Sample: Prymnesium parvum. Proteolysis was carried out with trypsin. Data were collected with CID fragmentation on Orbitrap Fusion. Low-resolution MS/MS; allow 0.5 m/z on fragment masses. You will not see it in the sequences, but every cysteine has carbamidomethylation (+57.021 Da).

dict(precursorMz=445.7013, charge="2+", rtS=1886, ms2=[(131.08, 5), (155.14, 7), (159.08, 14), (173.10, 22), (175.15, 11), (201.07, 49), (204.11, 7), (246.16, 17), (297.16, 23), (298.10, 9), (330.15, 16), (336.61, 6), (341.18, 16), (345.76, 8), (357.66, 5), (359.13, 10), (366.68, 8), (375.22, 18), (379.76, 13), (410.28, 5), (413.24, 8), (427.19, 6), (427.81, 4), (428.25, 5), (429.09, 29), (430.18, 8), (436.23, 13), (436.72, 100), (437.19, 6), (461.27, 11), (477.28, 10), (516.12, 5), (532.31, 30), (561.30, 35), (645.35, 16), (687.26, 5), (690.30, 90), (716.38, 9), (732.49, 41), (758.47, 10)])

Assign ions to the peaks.
- y1 +R, 175.15
- y2 +A, 246.16
- y3 +E, 375.22
- y4 +W, 561.30
- y5 +E, 690.30
- y5²⁺, 345.76
- y6²⁺ +E, 410.28
- b2 +AE, 201.07
- b3 +E, 330.15
- b4 +W, 516.12
- b5 +E, 645.35
- b6 +A, 716.38
- a2, 173.10
- p-H2O²⁺, 436.72
- imm W, 159.08

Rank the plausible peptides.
{"AEEWEAR": "99%"}

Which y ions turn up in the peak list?
y1, y2, y3, y4, y5 and y6.

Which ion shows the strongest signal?
Identity of m/z 436.72: p-H2O²⁺ - the whole peptide after loss of water.

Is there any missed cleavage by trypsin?
It has none.

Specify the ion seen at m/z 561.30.
Ion: y4. m/z: 561.30. Corresponds to the last 4 residues (WEAR), charge 1+.